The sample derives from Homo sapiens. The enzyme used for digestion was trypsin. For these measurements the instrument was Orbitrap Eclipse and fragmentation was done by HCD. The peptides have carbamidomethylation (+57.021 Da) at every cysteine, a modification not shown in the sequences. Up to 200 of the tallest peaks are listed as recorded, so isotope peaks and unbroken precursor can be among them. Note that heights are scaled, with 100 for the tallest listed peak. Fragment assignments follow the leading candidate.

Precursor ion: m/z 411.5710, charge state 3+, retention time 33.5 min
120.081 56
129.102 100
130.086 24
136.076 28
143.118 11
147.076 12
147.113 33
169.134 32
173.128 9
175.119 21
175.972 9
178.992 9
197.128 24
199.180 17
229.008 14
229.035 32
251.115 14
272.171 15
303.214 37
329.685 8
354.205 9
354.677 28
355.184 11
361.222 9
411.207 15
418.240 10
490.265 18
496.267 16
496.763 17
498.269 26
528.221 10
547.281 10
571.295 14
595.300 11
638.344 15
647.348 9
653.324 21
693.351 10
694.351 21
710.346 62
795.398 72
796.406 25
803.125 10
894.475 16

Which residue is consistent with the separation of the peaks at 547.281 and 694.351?
A gap of 147.070 fits phenylalanine (F), residue mass 147.068.

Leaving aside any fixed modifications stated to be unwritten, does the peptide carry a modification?
No modification to report.

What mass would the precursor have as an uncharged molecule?
With 1.00728 as the proton mass, (m/z − 1.00728) × 3 = 1231.691 Da.

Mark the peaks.
y1 +R = 175.119, y2 +K = 303.214, y3 +D = 418.240, y4 +E = 547.281, y5 +F = 694.351, y6 +T = 795.398, y7 +V = 894.475, y8(2+) +P = 496.267, imm(F) = 120.081, y6 13C = 796.406

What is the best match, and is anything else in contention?
KLPVTFEDKR 0.99

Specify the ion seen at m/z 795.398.
The m/z 795.398 peak is y6, meaning the last 6 residues (TFEDKR), charge 1+.